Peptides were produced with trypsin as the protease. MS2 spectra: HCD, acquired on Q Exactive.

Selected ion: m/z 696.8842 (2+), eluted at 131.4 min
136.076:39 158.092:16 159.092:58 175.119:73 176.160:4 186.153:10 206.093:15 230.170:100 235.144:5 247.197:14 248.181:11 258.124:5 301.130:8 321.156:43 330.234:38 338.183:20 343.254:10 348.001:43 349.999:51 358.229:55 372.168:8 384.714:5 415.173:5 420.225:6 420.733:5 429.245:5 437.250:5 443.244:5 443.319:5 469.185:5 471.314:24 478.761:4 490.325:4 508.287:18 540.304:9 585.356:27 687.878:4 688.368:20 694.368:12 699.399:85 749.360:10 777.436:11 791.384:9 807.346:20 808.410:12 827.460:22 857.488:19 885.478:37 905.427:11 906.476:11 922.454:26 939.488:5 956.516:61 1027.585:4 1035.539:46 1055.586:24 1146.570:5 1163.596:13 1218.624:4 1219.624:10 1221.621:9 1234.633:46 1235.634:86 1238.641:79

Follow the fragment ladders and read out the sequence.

Precursor (2+) at m/z 696.8842: neutral mass 1391.754 Da.

y series | from C-terminus | start H2O + H+ (19.018):
y1 175.119: +156.101 = R
y2 338.183: +163.064 = Y
y3 437.250: +99.067 = V
y4 508.287: +71.037 = A
y5 694.368: +186.081 = W
y6 808.410: +114.042 = N
y7 922.454: +114.044 = N
y8 1035.539: +113.085 = L/I
Difference between MH+ and the last y ion: 357.22 = Q with the terminal +229.16

The b series goes from the N-terminus, and its starting value is a proton (1.007):
b1 358.229: +357.222 = Q with the terminal +229.16
b2 471.314: +113.085 = L/I
b3 585.356: +114.042 = N
b4 699.399: +114.043 = N
b5 885.478: +186.079 = W
b6 956.516: +71.038 = A
b7 1055.586: +99.070 = V
From the last b ion to the whole peptide (MH+ - H2O): 319.16 = a gap that fits R + Y (order open)

This spectrum was matched to (tmt)-QLNNWAVYR, which has a computed mass of 1391.751 Da. Telling L from I takes more than these masses.

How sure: high, 99%
Interpreted peaks:
* 230.17 = intact tag
* 699.40 = b4
* 175.12 = y1
* 956.52 = b6
* 159.09 = immonium W
* 358.23 = b1
* 1035.54 = y8
* 321.16 = y2-NH3
* 136.08 = immonium Y
* 330.23 = a1
* 885.48 = b5
* 585.36 = b3
* 922.45 = y7
* 471.31 = b2
* 1055.59 = b7
* 688.37 = precursor-NH3^2+
* 338.18 = y2
* 857.49 = a5
* 508.29 = y4
* 158.09 = y1-NH3
* 694.37 = y5
* 808.41 = y6
* 905.43 = y7-NH3
* 791.38 = y6-NH3
* 372.17 = int(NWA)
* 301.13 = int(NW)
* 420.23 = y3-NH3
* 258.12 = int(WA)
* 437.25 = y3
* 939.49 = b6-NH3
* 415.17 = int(NNW)
* 443.32 = a2
* 1027.59 = a7
* 687.88 = precursor-H2O^2+